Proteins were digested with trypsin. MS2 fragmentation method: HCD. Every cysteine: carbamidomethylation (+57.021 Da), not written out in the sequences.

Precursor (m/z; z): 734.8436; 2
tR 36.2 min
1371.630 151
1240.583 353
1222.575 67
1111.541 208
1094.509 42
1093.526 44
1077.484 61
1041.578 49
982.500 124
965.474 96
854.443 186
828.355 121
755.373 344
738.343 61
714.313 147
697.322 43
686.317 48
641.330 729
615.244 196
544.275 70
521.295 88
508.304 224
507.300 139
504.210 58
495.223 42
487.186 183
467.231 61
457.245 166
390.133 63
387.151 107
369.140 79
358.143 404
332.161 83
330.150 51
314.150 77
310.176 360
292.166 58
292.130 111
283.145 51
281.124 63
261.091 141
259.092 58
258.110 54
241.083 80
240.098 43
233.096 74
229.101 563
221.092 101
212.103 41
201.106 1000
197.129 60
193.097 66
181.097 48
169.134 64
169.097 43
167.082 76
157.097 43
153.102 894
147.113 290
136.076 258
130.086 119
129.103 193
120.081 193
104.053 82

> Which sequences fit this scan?
* PMEEQVNPSFYK - 99%

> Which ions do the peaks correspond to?
104.053 = imm. M, 120.081 = imm. F, 129.103 = y1-H2O, 130.086 = y1-NH3, 136.076 = imm. Y, 147.113 = y1, 201.106 = a2, 212.103 = internal NP, 229.101 = b2, 233.096 = internal ME-CO, 240.098 = internal EQ-H2O, 241.083 = internal EE-H2O, 258.110 = internal EQ, 259.092 = internal EE, 261.091 = internal ME, 292.166 = y2-H2O, 310.176 = y2, 314.150 = internal PSF-H2O, 330.150 = a3, 332.161 = internal PSF, 358.143 = b3, 369.140 = internal EEQ-H2O, 387.151 = internal EEQ, 390.133 = internal MEE, 457.245 = y3, 487.186 = b4, 495.223 = internal PSFY, 544.275 = y4, 615.244 = b5, 641.330 = y5, 686.317 = y11++, 714.313 = b6, 738.343 = y6-NH3, 755.373 = y6, 828.355 = b7, 854.443 = y7, 965.474 = y8-NH3, 982.500 = y8, 1093.526 = y9-H2O, 1094.509 = y9-NH3, 1111.541 = y9, 1222.575 = y10-H2O, 1240.583 = y10, 1371.630 = y11

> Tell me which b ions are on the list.
b2, b3, b4, b5, b6 and b7.